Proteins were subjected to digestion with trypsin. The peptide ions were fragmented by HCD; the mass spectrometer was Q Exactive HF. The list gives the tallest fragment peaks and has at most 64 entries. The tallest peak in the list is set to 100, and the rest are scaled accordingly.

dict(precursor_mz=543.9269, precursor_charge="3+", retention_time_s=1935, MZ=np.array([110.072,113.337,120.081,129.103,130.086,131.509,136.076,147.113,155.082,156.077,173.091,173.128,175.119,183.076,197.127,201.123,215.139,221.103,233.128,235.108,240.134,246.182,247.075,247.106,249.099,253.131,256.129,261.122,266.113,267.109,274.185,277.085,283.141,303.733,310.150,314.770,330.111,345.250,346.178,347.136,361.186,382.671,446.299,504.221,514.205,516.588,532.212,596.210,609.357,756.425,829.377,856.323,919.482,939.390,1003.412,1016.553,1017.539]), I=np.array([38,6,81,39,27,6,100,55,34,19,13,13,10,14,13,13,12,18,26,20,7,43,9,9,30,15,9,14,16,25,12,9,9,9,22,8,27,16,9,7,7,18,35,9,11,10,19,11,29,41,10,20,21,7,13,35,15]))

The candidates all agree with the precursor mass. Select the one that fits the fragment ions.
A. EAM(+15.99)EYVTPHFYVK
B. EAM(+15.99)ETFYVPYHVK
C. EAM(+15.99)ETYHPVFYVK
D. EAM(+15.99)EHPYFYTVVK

D.

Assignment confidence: secure, 99%
Annotation: 147.113 [y1+ +K] | 246.182 [y2+ +V] | 345.250 [y3+ +V] | 173.128 [y3++] | 446.299 [y4+ +T] | 609.357 [y5+ +Y] | 756.425 [y6+ +F] | 919.482 [y7+ +Y] | 1016.553 [y8+ +P] | 129.103 [y1-H2O+] | 130.086 [y1-NH3+] | 215.139 [y4-NH3++] | 183.076 [b2-H2O+] | 330.111 [b3-H2O+] | 596.210 [b5-H2O+] | 347.136 [b6-H2O++] | 856.323 [b7-H2O+] | 1003.412 [b8-H2O+] | 173.091 [a2+] | 201.123 [TV internal] | 233.128 [PY-CO internal] | 249.099 [EH-H2O internal] | 261.122 [PY internal] | 267.109 [EH internal] | 277.085 [M(+15.99)E internal] | 110.072 [immonium H] | 120.081 [immonium F] | 136.076 [immonium Y]